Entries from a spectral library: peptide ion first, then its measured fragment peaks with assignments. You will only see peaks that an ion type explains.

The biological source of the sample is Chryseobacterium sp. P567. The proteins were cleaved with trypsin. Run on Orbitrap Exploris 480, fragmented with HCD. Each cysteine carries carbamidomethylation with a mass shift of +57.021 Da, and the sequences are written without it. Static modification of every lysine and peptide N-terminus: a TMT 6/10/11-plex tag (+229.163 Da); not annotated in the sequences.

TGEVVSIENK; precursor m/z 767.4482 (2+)
<peaks>
230.170 | 100.0 whole tag
303.223 | 9.5 a1
331.218 | 23.2 b1
376.275 | 25.0 y1
388.239 | 10.2 b2
473.292 | 4.4 y2-NH3
489.285 | 14.4 a3
490.319 | 39.5 y2
517.281 | 66.1 b3
588.356 | 14.3 a4
601.351 | 3.0 y3-H2O
616.350 | 53.7 b4
619.360 | 33.1 y3
687.425 | 9.9 a5
715.418 | 49.4 b5
732.445 | 18.1 y4
758.442 | 30.6 p-H2O++
774.456 | 3.7 a6
784.437 | 9.0 b6-H2O
801.462 | 4.5 y5-H2O
802.449 | 41.0 b6
819.475 | 58.2 y5
887.537 | 4.8 a7
897.523 | 12.0 b7-H2O
900.532 | 1.1 y6-H2O
901.518 | 2.2 y6-NH3
915.533 | 16.2 b7
918.544 | 39.7 y6
1000.589 | 1.2 y7-NH3
1016.588 | 3.4 a8
1017.612 | 22.1 y7
1044.575 | 30.0 b8
1128.654 | 1.3 y8-H2O
1130.623 | 1.2 a9
1146.649 | 5.3 y8
1158.619 | 10.8 b9
1186.650 | 2.0 y9-NH3
1203.677 | 24.1 y9
</peaks>
Certainty: 0.99

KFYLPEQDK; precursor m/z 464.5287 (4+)
<peaks>
120.080 | 1.1 Imm-F
136.076 | 7.2 Imm-Y
199.108 | 7.2 int(PE-CO)
227.103 | 7.7 int(PE)
230.170 | 11.6 whole tag
246.155 | 1.8 y2++
294.217 | 4.6 b1++
301.179 | 6.8 y3-H2O++
301.672 | 1.0 y3-NH3++
355.161 | 1.5 int(PEQ)
367.752 | 30.9 b2++
376.276 | 34.3 y1
414.224 | 1.0 y5-H2O++
414.719 | 2.4 y5-NH3++
423.231 | 1.5 y5++
449.283 | 100.0 b3++
473.292 | 1.1 y2-H2O
491.302 | 34.0 y2
505.825 | 79.0 b4++
554.352 | 1.9 b5++
587.427 | 1.6 b1
601.347 | 1.2 y3-H2O
602.334 | 14.1 y3-NH3
618.873 | 13.4 b6++
619.365 | 21.4 y3
730.391 | 3.5 y4-H2O
731.384 | 2.4 y4-NH3
734.495 | 1.4 b2
748.402 | 2.5 y4
897.557 | 4.1 b3
1010.647 | 2.0 b4
</peaks>
Certainty: 0.99

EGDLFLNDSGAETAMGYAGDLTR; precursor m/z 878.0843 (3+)
<peaks>
120.081 | 23.8 Imm-F
136.076 | 8.0 Imm-Y
145.061 | 2.9 int(SG)
145.097 | 2.8 int(TA-CO)
158.092 | 1.7 y1-NH3
173.092 | 3.7 int(TA)
175.119 | 15.2 y1
201.087 | 4.9 int(AE)
213.087 | 8.7 int(ET-H2O)
216.098 | 3.0 int(SGA)
228.134 | 6.1 int(LN)
230.077 | 9.2 int(ND)
230.170 | 4.5 whole tag
231.097 | 2.5 int(ET)
242.077 | 4.5 int(DSG-H2O)
244.093 | 2.6 int(AGD)
258.108 | 3.4 int(GAE)
259.140 | 4.3 y2-NH3
260.088 | 1.9 int(DSG)
276.166 | 6.0 y2
284.124 | 8.5 int(AET-H2O)
299.098 | 5.8 int(NDS-H2O)
302.134 | 2.9 int(AET)
317.109 | 1.8 int(NDS)
343.162 | 7.2 int(LND)
345.141 | 2.5 int(SGAE)
352.133 | 1.9 int(MGY)
359.212 | 3.7 b1
389.250 | 26.2 y3
490.229 | 2.2 int(FLND)
504.277 | 4.4 y4
531.261 | 31.7 b3
561.298 | 20.4 y5
615.308 | 1.7 y6-NH3
632.335 | 23.7 y6
644.344 | 48.3 b4
763.419 | 10.7 a5
773.404 | 2.7 b5-H2O
791.412 | 100.0 b5
795.396 | 16.5 y7
835.398 | 2.7 y8-NH3
852.419 | 64.0 y8
904.495 | 52.2 b6
983.460 | 47.4 y9
990.538 | 1.9 a7
1018.539 | 18.5 b7
1054.496 | 26.4 y10
1133.565 | 19.8 b8
1155.545 | 24.2 y11
1220.599 | 8.6 b9
1259.613 | 2.8 b10-H2O
1260.599 | 3.5 b10-NH3
1266.576 | 3.8 y12-H2O
1277.618 | 8.6 b10
1284.587 | 12.2 y12
1320.661 | 2.4 a11
1348.656 | 7.1 b11
1355.619 | 2.7 y13
1412.649 | 4.8 y14
1477.698 | 2.9 b12
1499.688 | 2.3 y15
</peaks>
Certainty: 0.99

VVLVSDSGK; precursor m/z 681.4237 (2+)
<peaks>
185.165 | 3.3 int(VL-CO)
213.160 | 2.4 int(VL)
230.170 | 100.0 whole tag
301.243 | 47.3 a1
312.228 | 1.3 int(VLV)
329.238 | 87.9 b1
376.275 | 14.3 y1
400.312 | 10.9 a2
428.307 | 76.8 b2
433.297 | 16.2 y2
513.395 | 7.3 a3
520.329 | 76.9 y3
541.391 | 75.0 b3
612.464 | 5.1 a4
617.343 | 1.1 y4-H2O
618.328 | 1.6 y4-NH3
635.355 | 19.2 y4
640.459 | 45.1 b4
672.419 | 10.6 p-H2O++
699.497 | 1.2 a5
704.375 | 2.8 y5-H2O
722.387 | 76.7 y5
727.491 | 12.0 b5
803.444 | 1.9 y6-H2O
821.454 | 53.9 y6
824.506 | 2.0 b6-H2O
842.516 | 38.0 b6
916.527 | 1.8 y7-H2O
929.551 | 6.5 b7
934.539 | 55.8 y7
968.566 | 1.2 b8-H2O
986.570 | 3.2 b8
1015.597 | 3.4 y8-H2O
1033.608 | 71.7 y8
</peaks>
Certainty: 0.99